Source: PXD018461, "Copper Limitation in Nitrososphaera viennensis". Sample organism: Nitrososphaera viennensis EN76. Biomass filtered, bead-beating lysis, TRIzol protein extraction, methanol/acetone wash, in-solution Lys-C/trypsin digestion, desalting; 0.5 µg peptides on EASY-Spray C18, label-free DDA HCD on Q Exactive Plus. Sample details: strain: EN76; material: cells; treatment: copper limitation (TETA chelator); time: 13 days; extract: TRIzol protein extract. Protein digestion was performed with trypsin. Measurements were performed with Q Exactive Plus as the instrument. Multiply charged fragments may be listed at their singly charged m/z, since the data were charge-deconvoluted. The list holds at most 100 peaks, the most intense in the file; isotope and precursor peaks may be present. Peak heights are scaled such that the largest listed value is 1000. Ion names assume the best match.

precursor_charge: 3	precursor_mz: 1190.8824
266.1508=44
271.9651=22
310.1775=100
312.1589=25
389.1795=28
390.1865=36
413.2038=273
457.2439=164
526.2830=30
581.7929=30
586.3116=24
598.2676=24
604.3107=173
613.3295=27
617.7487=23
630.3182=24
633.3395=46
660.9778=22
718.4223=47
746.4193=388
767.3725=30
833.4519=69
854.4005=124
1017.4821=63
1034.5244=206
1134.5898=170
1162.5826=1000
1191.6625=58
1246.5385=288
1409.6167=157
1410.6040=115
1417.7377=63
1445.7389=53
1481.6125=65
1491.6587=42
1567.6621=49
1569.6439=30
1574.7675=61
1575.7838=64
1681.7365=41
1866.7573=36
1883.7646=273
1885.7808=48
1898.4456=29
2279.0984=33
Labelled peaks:
  310.18 y2
  457.24 y3
  604.31 y4
  767.37 y5
  854.40 y6
  1017.48 y7
  1246.54 y9
  1409.62 y10
  1567.66 y12
  1681.74 y13
  1883.76 y15
  633.34 b5
  746.42 b6
  833.45 b7
  1034.52 b9
  1162.58 b10
  581.79 b10^2
  630.32 b11^2
  1445.74 b13
  1574.77 b14
  1866.76 y15-17
  718.42 a6
  1134.59 a10
  1417.74 a13
  413.20 PSVE internal
  526.28 PSVEI internal
  1575.78 b14+i
Potential peptides:
1. RLESFISSNQPSVEISDNSAYNDYSYFFYK (0.99)
PTMs: none
Monoisotopic mass: 3569.6263 Da
Error: -0.3 ppm
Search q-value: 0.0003
Protein match: Putative CPISPR-associated protein (NVIE_017360, A0A060HKK0)
Protein positions: 525-554
Observed mass: 3569.625 Da
Order taken from the database: R1-F5, S8-N9, S12-V13, S16-D17, S19-A20, N22-D23, Y29-K30